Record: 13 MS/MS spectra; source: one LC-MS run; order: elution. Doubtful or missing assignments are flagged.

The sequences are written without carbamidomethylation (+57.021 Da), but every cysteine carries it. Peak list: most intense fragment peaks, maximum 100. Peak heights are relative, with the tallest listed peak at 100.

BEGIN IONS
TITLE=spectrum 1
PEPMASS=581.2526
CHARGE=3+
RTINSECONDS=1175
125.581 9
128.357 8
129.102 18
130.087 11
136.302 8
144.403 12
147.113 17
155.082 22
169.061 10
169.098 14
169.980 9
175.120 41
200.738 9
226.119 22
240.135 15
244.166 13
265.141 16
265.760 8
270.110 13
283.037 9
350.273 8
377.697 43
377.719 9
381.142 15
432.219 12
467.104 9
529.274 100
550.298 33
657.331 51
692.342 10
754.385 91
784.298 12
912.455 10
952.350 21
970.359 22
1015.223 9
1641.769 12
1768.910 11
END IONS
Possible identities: {"EGTEEM[Oxidation]HSAPGAPQER": 0.90}
Mods: oxidation on M6 | Matched intensity: 61% | Species: Sparus aurata
Peak assignments: 155.08 (internal PG), 169.06 (b2-H2O), 169.10 (internal AP), 175.12 (y1), 226.12 (internal PQ), 265.14 (y4++), 270.11 (b3-H2O), 377.70 (y7++), 432.22 (y3), 529.27 (y4), 657.33 (y6), 754.39 (y7), 912.46 (y9), 970.36 (b9-H2O)

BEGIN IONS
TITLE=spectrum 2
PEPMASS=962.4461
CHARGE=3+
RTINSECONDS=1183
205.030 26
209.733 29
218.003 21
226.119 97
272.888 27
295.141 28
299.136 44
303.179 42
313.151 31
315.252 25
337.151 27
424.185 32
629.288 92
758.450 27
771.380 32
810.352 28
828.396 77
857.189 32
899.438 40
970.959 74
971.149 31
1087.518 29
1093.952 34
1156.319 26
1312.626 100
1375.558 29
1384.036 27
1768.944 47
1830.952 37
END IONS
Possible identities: {"STQPQSSTQPQSSTQPQSTAGTHTEQR": 0.90}
Mods: none | Matched intensity: 58% | Species: Sparus aurata
Peak assignments: 226.12 (internal QP), 295.14 (internal PQS-H2O), 299.14 (b3-H2O), 303.18 (y2), 313.15 (internal PQS), 629.29 (b6), 771.38 (y6), 828.40 (y7), 899.44 (y8), 970.96 (y18++), 1087.52 (y10), 1312.63 (y12)

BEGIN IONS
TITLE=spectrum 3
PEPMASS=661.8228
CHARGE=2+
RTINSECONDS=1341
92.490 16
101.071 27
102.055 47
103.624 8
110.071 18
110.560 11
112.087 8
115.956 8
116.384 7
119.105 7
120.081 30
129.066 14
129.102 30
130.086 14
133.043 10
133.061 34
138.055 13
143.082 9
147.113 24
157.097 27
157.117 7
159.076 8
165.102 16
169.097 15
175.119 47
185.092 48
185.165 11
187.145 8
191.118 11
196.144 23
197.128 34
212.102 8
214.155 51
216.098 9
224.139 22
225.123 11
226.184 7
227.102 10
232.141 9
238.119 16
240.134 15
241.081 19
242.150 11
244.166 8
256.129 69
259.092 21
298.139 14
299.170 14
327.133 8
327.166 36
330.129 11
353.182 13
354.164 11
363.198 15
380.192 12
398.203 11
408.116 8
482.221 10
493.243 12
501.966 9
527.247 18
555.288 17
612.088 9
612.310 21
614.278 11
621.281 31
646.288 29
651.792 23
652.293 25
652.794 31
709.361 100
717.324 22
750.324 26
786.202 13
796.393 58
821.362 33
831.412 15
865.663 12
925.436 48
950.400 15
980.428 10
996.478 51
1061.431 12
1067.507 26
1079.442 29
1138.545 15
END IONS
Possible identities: {"SPAAAESPGPPGER": 0.99}
Mods: none | Matched intensity: 41% | Species: Sparus aurata
Peak assignments: 102.06 (Imm-E), 112.09 (Imm-R-NH3), 157.10 (a2), 175.12 (y1), 185.09 (b2), 238.12 (b3-H2O), 240.13 (internal PAA), 256.13 (b3), 299.17 (a4), 327.17 (b4), 380.19 (b5-H2O), 398.20 (b5), 527.25 (b6), 555.29 (y5), 612.31 (y6), 614.28 (b7), 709.36 (y7), 796.39 (y8), 925.44 (y9), 996.48 (y10), 1067.51 (y11), 1138.55 (y12)

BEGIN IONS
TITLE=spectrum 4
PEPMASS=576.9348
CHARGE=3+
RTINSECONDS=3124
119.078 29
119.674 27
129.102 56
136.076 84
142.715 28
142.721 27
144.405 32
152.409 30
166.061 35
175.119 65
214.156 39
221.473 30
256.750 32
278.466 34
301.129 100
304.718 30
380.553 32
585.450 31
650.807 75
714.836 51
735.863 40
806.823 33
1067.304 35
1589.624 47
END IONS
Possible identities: {"YHQLYAFDRDMNR": 0.90}
Mods: none | Matched intensity: 37% | Species: Sparus aurata
Peak assignments: 136.08 (Imm-Y), 175.12 (y1), 301.13 (b2), 650.81 (y10++), 714.84 (y11++)

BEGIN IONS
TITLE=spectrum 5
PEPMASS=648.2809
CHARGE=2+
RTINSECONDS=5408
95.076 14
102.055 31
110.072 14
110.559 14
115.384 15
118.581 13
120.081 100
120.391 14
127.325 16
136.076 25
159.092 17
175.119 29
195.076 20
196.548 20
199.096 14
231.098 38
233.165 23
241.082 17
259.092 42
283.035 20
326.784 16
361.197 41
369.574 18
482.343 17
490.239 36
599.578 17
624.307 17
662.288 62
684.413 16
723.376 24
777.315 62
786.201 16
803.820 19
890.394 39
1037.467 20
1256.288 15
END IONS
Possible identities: {"EEFLDGDEWR": 0.99}
Mods: none | Matched intensity: 57%
Peak assignments: 102.06 (a1), 120.08 (Imm-F), 159.09 (Imm-W), 175.12 (y1), 231.10 (a2), 241.08 (b2-H2O), 259.09 (b2), 361.20 (y2), 490.24 (y3), 662.29 (y5), 777.32 (y6), 890.39 (y7), 1037.47 (y8)

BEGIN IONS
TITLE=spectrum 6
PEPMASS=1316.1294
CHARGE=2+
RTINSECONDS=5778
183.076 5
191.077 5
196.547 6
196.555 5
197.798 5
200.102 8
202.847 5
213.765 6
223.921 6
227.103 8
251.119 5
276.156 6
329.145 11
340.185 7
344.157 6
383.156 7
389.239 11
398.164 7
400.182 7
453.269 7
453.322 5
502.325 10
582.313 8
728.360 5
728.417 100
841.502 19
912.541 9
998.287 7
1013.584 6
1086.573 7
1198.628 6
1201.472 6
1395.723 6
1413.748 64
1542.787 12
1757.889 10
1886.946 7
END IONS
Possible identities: {"AQEAMSQQSQEPESSTALPELLEK": 0.99}
Mods: none | Matched intensity: 80% | Species: Sparus aurata
Peak assignments: 183.08 (b2-NH3), 200.10 (b2), 227.10 (internal EP), 276.16 (y2), 329.15 (b3), 340.19 (internal LPE), 344.16 (internal SQQ), 383.16 (b4-NH3), 389.24 (y3), 400.18 (b4), 453.27 (internal LPEL), 502.33 (y4), 582.31 (internal PELLE), 728.42 (y6), 841.50 (y7), 912.54 (y8), 1013.58 (y9), 1201.47 (b11-NH3), 1395.72 (y13-H2O), 1413.75 (y13), 1542.79 (y14), 1757.89 (y16)

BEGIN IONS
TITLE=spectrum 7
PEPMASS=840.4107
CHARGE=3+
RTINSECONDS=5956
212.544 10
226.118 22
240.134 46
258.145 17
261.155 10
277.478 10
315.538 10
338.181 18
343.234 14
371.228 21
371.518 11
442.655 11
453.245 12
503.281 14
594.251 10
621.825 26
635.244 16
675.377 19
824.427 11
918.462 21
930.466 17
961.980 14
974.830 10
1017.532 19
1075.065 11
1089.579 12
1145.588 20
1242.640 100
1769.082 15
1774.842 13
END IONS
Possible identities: {"SSCSNVVSSAQGLPGAVQDQLTSAR": 0.90}
Mods: only the fixed ones | Matched intensity: 46% | Species: Sparus aurata
Peak assignments: 226.12 (internal PGA), 453.25 (internal PGAVQ), 621.83 (y12++), 635.24 (b6), 675.38 (y6), 918.46 (y8), 1017.53 (y9), 1145.59 (y11), 1242.64 (y12)

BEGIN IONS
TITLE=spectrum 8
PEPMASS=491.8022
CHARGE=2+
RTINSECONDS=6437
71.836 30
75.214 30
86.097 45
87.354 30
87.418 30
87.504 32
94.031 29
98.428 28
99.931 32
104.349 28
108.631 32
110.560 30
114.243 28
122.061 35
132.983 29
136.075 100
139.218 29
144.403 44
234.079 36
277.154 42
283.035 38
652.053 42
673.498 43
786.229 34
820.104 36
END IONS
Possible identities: {"YLYILLGK": 0.60}
Peak assignments: 86.10 (Imm-L/I), 136.08 (Imm-Y), 277.15 (b2)

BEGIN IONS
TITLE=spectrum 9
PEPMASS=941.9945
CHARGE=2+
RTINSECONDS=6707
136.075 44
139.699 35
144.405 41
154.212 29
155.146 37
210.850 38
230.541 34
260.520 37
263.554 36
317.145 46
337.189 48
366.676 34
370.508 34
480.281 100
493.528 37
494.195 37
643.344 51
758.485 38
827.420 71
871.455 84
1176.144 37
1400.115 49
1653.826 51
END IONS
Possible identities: {"TKPSDQELLDLYGLYK": 0.90}
Mods: none | Matched intensity: 38% | Species: Sparus aurata
Peak assignments: 136.08 (Imm-Y), 480.28 (y4), 643.34 (y5), 827.42 (y14++), 871.46 (y7), 1653.83 (y14)

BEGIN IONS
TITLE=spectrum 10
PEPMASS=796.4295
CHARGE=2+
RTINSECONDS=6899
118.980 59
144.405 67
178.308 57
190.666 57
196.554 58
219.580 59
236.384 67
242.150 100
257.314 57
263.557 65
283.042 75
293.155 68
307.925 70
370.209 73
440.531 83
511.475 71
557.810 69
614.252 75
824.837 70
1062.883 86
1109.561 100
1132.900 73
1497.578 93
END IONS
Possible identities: {"QLQIGPQLFYAEGK": 0.60}
Peak assignments: 242.15 (b2), 370.21 (b3), 1109.56 (y10)

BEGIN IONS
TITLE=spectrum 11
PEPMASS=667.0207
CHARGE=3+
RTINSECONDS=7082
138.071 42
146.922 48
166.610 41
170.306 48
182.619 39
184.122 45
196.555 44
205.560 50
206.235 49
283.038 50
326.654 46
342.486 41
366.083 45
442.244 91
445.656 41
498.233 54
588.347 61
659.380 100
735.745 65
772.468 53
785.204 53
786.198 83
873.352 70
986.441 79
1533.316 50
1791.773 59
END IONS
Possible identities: {"DPSSKDDQLIQLAISNVR": 0.90}
Mods: none | Matched intensity: 25% | Species: Sparus aurata
Peak assignments: 588.35 (y5), 659.38 (y6), 772.47 (y7), 873.35 (b8), 986.44 (b9)

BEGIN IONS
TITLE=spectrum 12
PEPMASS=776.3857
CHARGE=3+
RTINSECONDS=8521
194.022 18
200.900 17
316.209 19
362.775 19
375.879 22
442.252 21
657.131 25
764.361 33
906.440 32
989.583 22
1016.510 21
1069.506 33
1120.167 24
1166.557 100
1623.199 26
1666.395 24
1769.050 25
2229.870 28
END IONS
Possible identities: {"SPPYTAFLGNLPYDVSEESIK": 0.60}
Peak assignments: 764.36 (b7), 906.44 (y8), 1069.51 (y9), 1166.56 (y10)

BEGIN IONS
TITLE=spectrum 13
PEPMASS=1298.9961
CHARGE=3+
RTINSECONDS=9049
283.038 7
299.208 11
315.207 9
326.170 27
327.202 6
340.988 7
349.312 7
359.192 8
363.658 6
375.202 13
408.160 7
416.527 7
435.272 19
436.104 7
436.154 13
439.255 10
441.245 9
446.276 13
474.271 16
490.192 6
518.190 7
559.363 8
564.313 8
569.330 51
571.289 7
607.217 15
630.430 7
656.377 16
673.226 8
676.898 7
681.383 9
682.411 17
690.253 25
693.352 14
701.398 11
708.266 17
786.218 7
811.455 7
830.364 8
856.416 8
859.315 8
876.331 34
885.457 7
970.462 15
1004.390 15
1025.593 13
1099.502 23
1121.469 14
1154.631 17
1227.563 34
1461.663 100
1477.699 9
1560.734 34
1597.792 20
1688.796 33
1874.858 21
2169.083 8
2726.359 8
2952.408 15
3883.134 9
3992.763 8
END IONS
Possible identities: {"IFVGGLNPEATEETIREYFGAFGEIETIELPIDPK": 0.60}
Peak assignments: 359.19 (y3), 446.28 (a5), 474.27 (b5), 569.33 (y5), 682.41 (y6), 701.40 (b7), 811.46 (y7), 1025.59 (y9), 1154.63 (y10), 1477.70 (b27-NH3++), 1597.79 (y28++)

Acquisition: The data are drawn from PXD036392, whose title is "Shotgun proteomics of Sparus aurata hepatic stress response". organism=Sparus aurata. Liver proteins extracted in urea/thiourea/CHAPS, cleaned up, SP3 digestion with Trypsin/LysC; 500 ng peptides on nanoLC (50 cm C18 EASY-Spray) coupled to Q Exactive, positive-mode DDA top-10 HCD, label-free. The proteins had been digested by trypsin. Run on Q Exactive.